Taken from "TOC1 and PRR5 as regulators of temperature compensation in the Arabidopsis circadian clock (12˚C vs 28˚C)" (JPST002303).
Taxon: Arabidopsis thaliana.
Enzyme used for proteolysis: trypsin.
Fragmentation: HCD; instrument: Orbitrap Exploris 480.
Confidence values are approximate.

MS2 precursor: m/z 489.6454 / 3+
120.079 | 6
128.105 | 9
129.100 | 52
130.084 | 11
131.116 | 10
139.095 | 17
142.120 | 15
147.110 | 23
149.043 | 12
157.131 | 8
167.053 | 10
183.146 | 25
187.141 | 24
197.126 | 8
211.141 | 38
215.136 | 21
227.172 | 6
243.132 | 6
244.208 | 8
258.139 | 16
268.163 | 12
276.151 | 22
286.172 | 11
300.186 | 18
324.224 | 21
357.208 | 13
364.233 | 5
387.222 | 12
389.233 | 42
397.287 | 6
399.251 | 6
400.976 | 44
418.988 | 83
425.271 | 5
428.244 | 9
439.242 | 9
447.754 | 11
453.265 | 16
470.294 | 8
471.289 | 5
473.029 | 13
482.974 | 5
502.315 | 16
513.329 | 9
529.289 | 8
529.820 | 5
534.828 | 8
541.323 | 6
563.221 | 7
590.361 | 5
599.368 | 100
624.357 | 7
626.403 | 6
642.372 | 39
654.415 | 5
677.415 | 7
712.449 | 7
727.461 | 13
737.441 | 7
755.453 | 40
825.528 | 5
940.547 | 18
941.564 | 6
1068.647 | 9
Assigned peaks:
ion	m/z
y1-H2O	129.100
y1-NH3	130.084
y1	147.110
internal IP-CO	183.146
a2	187.141
b2-H2O	197.126
internal IP	211.141
b2	215.136
internal II	227.172
internal LE	243.132
y2-H2O	258.139
b3-H2O	268.163
y2	276.151
b3	286.172
y5²⁺	300.186
internal IIP	324.224
internal IKD	357.208
y3	389.233
b4	399.251
internal AIKD	428.244
internal PILE	453.265
y4	502.315
y9²⁺	534.828
y5	599.368
b6-H2O	624.357
b6	642.372
y12²⁺	677.415
y6	712.449
a7	727.461
b7-H2O	737.441
b7	755.453
y7	825.528
y8	940.547
y9	1068.647
ID: ITAIKDIIPILEK - secure
PTMs: none | Elemental formula: C69H123N15O19 | Calculated mass: 1465.9120 Da | Matched intensity: 65% | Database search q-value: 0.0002 | Measured neutral mass: 1465.914 Da | Residues whose order the peaks leave open: none